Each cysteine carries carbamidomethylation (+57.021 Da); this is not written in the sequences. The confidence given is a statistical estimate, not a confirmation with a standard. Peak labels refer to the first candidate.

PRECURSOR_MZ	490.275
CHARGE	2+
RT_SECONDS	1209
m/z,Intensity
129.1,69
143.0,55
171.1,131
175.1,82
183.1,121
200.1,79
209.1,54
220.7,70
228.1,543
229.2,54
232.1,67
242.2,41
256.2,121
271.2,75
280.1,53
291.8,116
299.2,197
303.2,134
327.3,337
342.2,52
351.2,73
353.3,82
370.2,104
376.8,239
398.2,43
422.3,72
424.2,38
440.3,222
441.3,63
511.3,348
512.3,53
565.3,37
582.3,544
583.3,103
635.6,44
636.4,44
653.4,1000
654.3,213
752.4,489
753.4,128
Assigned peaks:
175.1  y1
232.1  y2
303.2  y3
440.3  y4
511.3  y5
256.2  y5(2+)
582.3  y6
291.8  y6(2+)
653.4  y7
752.4  y8
376.8  y8(2+)
129.1  b2
228.1  b3
398.2  b5
422.3  y4-H2O
565.3  y6-NH3
200.1  a3
299.2  a4
327.3  b4 or y7(2+)
583.3  y6 M+1
654.3  y7 M+1
753.4  y8 M+1
Possible peptides:
1. AGVVAAAHAGR, probability 99%
PTMs: none
Molecular formula: C41H70N16O12
Theoretical neutral mass: 978.5359 Da
Explained intensity: 81%
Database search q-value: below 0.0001
Organism: Mycolicibacterium smegmatis

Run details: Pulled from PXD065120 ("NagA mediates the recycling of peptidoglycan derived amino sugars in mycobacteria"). Organism(s): Mycolicibacterium smegmatis. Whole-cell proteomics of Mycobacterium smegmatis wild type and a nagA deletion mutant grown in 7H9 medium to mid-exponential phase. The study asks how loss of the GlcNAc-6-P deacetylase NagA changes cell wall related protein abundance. Experimental condition: material: whole cells; medium: Middlebrook 7H9; time: mid-exponential phase (OD600 0.8); genotype: nagA deletion mutant. Digestion enzyme: trypsin. Mass spectrometer used: Orbitrap Fusion. Fragment tolerance: 0.5 m/z.